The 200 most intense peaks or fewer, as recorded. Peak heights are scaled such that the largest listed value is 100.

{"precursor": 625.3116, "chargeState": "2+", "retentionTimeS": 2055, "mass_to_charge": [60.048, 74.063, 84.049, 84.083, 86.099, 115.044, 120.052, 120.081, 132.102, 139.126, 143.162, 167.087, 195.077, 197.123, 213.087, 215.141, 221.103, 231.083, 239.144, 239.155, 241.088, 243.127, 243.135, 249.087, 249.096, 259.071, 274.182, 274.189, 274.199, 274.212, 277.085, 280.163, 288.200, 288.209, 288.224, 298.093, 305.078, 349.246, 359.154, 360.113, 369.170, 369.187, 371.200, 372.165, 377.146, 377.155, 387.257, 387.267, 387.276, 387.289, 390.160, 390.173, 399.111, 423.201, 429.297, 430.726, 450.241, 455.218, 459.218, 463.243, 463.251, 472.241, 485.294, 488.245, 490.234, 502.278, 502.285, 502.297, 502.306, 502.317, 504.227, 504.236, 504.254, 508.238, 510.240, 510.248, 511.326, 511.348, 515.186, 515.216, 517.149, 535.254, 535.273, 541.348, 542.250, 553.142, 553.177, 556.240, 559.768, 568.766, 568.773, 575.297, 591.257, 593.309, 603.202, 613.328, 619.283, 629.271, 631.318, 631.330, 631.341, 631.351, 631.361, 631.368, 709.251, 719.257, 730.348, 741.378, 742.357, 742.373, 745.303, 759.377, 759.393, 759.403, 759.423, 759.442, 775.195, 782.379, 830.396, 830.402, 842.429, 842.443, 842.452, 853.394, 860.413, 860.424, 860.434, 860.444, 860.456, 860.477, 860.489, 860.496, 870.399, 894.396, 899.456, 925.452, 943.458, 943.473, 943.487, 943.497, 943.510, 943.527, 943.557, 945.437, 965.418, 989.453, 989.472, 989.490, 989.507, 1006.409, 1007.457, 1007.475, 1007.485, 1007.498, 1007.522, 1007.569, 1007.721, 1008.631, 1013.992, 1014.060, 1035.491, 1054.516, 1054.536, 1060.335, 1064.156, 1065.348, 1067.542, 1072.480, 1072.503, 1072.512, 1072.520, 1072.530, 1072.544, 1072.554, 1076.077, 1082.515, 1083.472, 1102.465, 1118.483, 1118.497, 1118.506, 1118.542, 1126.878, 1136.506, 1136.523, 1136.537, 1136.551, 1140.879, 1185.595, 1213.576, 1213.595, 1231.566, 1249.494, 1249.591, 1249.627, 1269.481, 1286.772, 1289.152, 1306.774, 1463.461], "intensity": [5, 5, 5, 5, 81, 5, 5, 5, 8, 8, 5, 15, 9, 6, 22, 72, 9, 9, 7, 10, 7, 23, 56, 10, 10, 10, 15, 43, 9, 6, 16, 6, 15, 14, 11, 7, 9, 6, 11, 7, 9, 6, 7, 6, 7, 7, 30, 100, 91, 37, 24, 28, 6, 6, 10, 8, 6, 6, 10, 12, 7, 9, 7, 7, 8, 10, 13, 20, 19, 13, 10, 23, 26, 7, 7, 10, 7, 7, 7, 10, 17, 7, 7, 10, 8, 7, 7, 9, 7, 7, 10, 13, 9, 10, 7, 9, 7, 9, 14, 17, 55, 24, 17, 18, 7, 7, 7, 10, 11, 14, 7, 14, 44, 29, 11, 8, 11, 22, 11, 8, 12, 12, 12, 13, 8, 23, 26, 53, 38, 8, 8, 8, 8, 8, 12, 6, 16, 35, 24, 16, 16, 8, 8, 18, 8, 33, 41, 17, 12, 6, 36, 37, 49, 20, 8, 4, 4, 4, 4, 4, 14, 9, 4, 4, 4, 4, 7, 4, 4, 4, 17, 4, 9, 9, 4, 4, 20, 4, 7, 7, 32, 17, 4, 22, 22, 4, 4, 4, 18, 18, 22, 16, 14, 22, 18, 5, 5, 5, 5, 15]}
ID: IEM(+15.99)TQEDVRL (near certain, 99%)
Modifications: oxidation on M3 | Formula: C51H88N14O20S | Calculated monoisotopic mass: 1248.6020 Da | Precursor error: +5.3 ppm | From protein: U5 small nuclear ribonucleoprotein 200 kDa helicase (SNRNP200, O75643) | Residues: 639-648 | Taxon: Homo sapiens | Observed mass: 1248.609 Da
Annotated peaks: 387.27 y3, 86.10 imm. L/I, 215.14 a2, 243.14 b2, 631.34 y5, 860.44 y7, 1007.49 y8, 989.47 y8-H2O, 1118.51 b9, 759.40 y6, 390.17 b3, 943.49 y8-CH4SO, 504.24 y8++, 1136.52 y9, 502.30 y4, 1072.52 y9-CH4SO, 288.20 y2, 742.37 y6-NH3, 842.44 y7-H2O, 359.15 TQE internal, 741.38 y6-H2O, 593.31 parent-CH4SO++, 568.77 y9++, 613.33 y5-H2O, 1054.52 b9-CH4SO, 132.10 y1, 430.73 y7++, 377.15 M(+15.99)TQ internal, 371.20 y6-H2O++, 619.28 b5, 559.77 b9++, 372.17 b3-H2O

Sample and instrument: Source organism: Homo sapiens. Experimental condition: strain: LCL 721.220; material: B-lymphoblast cell line; genotype: HLA-B*44:05 with tapasin; extract: MHC class I immunoaffinity purified peptides, acid eluted; fraction: 6. The peptides were analyzed without enzymatic digestion. Acquired on TripleTOF 5600.